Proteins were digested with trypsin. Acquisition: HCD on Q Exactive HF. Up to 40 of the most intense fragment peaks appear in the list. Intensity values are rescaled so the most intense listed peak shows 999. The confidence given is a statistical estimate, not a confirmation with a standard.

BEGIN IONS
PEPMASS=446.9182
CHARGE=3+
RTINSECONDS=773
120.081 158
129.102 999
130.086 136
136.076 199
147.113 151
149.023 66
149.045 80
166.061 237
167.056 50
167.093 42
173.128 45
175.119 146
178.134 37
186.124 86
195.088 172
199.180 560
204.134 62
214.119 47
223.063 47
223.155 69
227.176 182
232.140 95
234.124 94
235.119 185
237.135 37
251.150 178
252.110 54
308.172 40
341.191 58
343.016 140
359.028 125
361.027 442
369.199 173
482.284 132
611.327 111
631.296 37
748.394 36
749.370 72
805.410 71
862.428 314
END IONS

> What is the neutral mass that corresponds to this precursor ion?
1337.733 Da [(m/z − 1.00728) × 3].

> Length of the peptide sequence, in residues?
Residue count: 12.

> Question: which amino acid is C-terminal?
R (arginine).

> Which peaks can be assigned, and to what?
y1 = 175.12 | a2 = 199.18 | b2 = 227.18 | y2 = 232.14 | int HGG = 252.11 | int IHG = 308.17 | y3 = 369.20 | y4 = 482.28 | y5 = 611.33 | y7 = 805.41 | y8 = 862.43

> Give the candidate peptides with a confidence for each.
1) LIIHGGHELHGR (confidence 99%)

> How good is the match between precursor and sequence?
The computed m/z is 446.9178; the error is therefore +0.8 ppm.

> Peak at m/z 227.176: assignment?
The peak at m/z 227.176 is assigned to b2, which represents the first 2 residues (LI), charge 1+.

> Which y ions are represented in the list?
y1, y2, y3, y4, y5, y7 and y8.